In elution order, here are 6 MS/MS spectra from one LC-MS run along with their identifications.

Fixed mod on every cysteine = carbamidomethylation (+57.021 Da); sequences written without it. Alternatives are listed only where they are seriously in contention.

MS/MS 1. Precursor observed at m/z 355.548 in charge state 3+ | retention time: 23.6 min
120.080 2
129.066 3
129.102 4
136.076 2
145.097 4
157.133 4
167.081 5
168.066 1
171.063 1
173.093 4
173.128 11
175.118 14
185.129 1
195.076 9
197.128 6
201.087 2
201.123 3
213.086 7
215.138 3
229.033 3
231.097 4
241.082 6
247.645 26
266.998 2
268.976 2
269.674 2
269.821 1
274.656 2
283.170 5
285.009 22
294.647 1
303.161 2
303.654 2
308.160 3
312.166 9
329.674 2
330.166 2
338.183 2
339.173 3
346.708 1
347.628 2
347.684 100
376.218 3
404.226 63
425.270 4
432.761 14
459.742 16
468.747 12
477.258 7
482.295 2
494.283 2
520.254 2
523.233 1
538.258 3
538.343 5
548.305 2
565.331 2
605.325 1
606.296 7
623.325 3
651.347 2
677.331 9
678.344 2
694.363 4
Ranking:
1) TVLSVPHRR	90%
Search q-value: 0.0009
Neutral mass: 1063.622 Da
Ion assignments:
| m/z | ion |
|---|---|
| 173.128 | a2 |
| 175.118 | y1 |
| 201.123 | b2 |
| 274.656 | y4-NH3++ |
| 283.170 | y4++ |
| 376.218 | y6++ |
| 432.761 | y7++ |
| 482.295 | y8++ |
| 548.305 | y4-NH3 |
| 565.331 | y4 |

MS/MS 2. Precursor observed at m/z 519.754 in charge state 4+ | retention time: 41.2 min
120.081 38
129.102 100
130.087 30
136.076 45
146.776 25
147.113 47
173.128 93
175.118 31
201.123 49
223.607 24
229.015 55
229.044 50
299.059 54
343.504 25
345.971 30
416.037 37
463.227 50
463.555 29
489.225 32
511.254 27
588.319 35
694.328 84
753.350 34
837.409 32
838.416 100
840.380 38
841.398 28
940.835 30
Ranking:
1) SKEGSSIPELAHSDAYQTR	90%
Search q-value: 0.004
Neutral mass: 2074.987 Da
Ion assignments:
| m/z | ion |
|---|---|
| 136.076 | imm(Y) |
| 175.118 | y1 |
| 463.227 | y12+++ |
| 489.225 | b5 |
| 694.328 | y12++ |
| 753.350 | y6 |
| 840.380 | y7 |

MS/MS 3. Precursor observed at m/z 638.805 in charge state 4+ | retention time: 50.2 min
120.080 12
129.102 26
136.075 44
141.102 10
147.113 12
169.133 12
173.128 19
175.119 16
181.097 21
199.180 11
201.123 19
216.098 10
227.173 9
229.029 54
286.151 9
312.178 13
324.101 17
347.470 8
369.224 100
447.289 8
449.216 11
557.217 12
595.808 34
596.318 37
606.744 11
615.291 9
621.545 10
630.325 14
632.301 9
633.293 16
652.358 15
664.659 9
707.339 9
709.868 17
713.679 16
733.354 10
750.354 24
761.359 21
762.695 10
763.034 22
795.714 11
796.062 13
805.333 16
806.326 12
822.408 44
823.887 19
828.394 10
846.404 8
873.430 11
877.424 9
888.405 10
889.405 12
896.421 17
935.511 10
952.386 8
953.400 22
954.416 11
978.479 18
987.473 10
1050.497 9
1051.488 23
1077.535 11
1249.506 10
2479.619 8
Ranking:
1) ERYPSQEDEDLPPRNEIDPPR	90%
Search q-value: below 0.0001
Neutral mass: 2551.191 Da
Ion assignments:
| m/z | ion |
|---|---|
| 136.075 | imm(Y) |
| 175.119 | y1 |
| 286.151 | b2 |
| 369.224 | y3 |
| 449.216 | b3 |
| 557.217 | PSQED internal |
| 595.808 | y10++ |
| 615.291 | b5-H2O |
| 633.293 | b5 |
| 652.358 | y11++ |
| 709.868 | y12++ |
| 761.359 | b6 |
| 822.408 | y7-H2O |
| 896.421 | y15++ |
| 1249.506 | b10 |

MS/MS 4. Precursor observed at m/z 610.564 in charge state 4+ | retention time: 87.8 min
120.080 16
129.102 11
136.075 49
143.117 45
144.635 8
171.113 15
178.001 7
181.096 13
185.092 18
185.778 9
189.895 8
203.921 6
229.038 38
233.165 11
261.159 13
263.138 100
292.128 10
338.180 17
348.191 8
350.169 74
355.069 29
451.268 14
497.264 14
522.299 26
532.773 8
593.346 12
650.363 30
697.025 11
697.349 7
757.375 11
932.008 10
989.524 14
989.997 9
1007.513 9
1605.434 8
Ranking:
1) GLYQDLEDKEKLEDLGAALYR	90%
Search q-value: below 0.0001
Neutral mass: 2438.227 Da
Ion assignments:
| m/z | ion |
|---|---|
| 136.075 | imm(Y) |
| 143.117 | a2 |
| 171.113 | b2 |
| 338.180 | y2 |
| 348.191 | ALY internal |
| 451.268 | y3 |
| 522.299 | y4 |
| 593.346 | y5 |
| 650.363 | y6 |
| 932.008 | y16++ |
| 989.524 | y17++ |
| 1007.513 | y9 |

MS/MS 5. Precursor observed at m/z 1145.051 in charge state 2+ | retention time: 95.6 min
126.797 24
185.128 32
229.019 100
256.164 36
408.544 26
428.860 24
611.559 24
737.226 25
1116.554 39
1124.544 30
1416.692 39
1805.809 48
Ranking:
1) ALALDPYEEYFTTGSAEGNIK	90%
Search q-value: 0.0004
Neutral mass: 2288.087 Da
Ion assignments:
| m/z | ion |
|---|---|
| 185.128 | b2 |
| 256.164 | b3 |
| 1124.544 | y11 |
| 1805.809 | y16 |

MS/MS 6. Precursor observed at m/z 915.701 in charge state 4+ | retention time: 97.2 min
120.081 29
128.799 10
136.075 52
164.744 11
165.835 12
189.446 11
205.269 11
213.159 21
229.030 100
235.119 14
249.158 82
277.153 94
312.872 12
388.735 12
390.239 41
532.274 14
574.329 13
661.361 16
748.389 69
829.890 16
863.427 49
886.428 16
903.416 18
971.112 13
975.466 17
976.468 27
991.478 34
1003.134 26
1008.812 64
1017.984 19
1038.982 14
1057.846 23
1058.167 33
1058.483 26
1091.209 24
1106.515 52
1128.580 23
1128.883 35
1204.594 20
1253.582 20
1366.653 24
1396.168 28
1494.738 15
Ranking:
1) LYLVFPHDSSALSNSFHHLQLFDQDSSNVVSR	90%
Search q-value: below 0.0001
Neutral mass: 3658.775 Da
Ion assignments:
| m/z | ion |
|---|---|
| 120.081 | imm(F) |
| 136.075 | imm(Y) |
| 213.159 | LV internal |
| 235.119 | PH internal |
| 249.158 | a2 |
| 277.153 | b2 |
| 390.239 | b3 |
| 574.329 | y5 |
| 661.361 | y6 |
| 748.389 | y7 |
| 863.427 | y8 |
| 976.468 | y26+++ |
| 991.478 | y9 |
| 1008.812 | y27+++ |
| 1017.984 | b18-H2O++ |
| 1057.846 | y28+++ |
| 1106.515 | y10 |
| 1253.582 | y11 |
| 1366.653 | y12 |
| 1494.738 | y13 |

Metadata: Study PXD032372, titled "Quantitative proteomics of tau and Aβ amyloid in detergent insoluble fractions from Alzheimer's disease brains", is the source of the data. The sample was obtained from Homo sapiens. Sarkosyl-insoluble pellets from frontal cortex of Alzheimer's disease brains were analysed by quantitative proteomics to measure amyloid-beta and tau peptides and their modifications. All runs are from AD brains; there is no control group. The sample: material: frontal cortex; clinical group: Alzheimer's disease. Digestion was done with trypsin. Precursors were fragmented using HCD; instrument: Orbitrap Eclipse.